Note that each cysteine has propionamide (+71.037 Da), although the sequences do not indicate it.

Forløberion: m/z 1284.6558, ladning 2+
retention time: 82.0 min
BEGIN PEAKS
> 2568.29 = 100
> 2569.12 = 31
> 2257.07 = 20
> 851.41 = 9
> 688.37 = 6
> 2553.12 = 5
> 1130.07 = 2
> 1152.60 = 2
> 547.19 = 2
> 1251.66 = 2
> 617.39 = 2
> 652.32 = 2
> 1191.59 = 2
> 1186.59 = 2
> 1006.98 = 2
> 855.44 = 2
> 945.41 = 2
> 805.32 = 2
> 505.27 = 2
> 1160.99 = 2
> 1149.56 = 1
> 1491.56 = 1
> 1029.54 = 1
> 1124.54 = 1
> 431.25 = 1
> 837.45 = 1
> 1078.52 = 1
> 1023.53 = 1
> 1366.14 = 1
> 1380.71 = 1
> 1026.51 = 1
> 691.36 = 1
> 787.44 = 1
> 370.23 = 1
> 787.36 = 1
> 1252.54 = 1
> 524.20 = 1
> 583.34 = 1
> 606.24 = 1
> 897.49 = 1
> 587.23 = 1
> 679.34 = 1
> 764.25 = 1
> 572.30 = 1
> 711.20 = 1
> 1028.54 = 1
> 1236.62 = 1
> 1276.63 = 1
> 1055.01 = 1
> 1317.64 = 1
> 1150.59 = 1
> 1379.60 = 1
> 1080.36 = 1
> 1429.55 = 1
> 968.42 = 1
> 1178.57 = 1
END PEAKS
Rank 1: VVLPCSVQEYQVGQLYSVAEASK [probable, 90%]
Calculated mass: 2567.2941 Da | Precursor mass error: +1.1 ppm | Intensity explained: 55% | Backbone bonds with an ion: 7 of 22 | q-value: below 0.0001 | From protein: Phosphatidylinositol transfer protein beta isoform (PITPNB, P48739) | Position in protein: 9-31 | Measured neutral mass: 2567.297 Da | Stretches of unproven order: V1-L3, P4-C5, S6-Q8, E9-Q11, G13-Y16, S17-V18, A19-K23
Marked peaks: 2568.29: p, 2257.07: y20, 1152.60: y11, 1251.66: y12, 505.27: y5, 1078.52: y10-NH3, 691.36: y7, 583.34: b5, 897.49: b8, 1317.64: b11

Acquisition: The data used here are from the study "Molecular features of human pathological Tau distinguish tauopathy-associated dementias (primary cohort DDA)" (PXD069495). The sample was taken from Homo sapiens. The sample: material: cerebral cortex; clinical group: chronic traumatic encephalopathy; extract: sarkosyl-insoluble fraction. Protease used: trypsin. The mass spectrometer used for acquisition was timsTOF Pro.